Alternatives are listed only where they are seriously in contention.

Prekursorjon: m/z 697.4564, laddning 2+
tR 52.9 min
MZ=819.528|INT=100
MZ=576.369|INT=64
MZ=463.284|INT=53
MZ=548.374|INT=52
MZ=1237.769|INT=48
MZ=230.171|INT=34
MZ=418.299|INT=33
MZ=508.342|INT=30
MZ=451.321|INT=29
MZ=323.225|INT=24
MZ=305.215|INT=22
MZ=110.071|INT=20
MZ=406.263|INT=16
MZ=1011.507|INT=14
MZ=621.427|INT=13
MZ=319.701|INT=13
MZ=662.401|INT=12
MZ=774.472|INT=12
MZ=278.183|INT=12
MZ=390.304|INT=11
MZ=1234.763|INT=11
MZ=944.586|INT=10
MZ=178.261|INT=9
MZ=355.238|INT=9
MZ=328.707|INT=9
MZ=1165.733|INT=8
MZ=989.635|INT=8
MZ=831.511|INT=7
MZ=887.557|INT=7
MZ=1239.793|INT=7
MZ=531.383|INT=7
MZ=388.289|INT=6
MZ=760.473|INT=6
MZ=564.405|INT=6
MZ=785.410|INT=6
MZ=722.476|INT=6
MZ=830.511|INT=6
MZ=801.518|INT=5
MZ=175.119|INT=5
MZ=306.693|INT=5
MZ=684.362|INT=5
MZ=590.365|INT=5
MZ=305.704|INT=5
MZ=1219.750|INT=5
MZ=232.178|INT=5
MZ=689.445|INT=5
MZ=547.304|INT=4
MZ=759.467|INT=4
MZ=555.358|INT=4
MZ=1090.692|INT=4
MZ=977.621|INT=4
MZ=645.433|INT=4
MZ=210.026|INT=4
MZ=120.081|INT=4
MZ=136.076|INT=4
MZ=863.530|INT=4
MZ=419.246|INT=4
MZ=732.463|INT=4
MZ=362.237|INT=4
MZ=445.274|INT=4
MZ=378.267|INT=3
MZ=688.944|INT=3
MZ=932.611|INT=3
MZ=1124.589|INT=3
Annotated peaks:
- 305.22: tag ion
- 390.30: a(1)+
- 418.30: b(1)+
- 451.32: y(1)+
- 531.38: b(2)+
- 564.41: y(2)+
- 645.43: b(3)+
- 688.94: prec-NH3++
- 689.45: prec-NH3++ isotope
- 732.46: y(4)-NH3+
- 759.47: b(4)+
- 830.51: b(5)+
- 863.53: y(5)+
Putative IDs:
1. [TMTpro]-LINNAIK[TMTpro] [fair]
2. [TMTpro]-LLNNAIK[TMTpro] [speculative]
Mass alone cannot separate the I and L versions.
Precursor neutral mass: 1392.898 Da
Probably mixed in: [TMTpro]-TGIPTLGK[TMTpro], charge 2, m/z 697.95; its peaks: b(2)+ 463.28, y(2)+ 508.34, b(3)+ 576.37, y(3)+ 621.43, y(4)+ 722.48, b(5)+ 774.47, y(5)+ 819.53, b(6)+ 887.56, y(6)+ 932.61, y(7)+ 989.64

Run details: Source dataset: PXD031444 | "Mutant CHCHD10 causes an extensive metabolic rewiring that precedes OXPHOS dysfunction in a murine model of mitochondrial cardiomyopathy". The sample is from Mus musculus. Conditions of this sample: material: heart. Protein cleavage by trypsin. The measurements used Orbitrap Fusion Lumos as the mass spectrometer and HCD for fragmentation.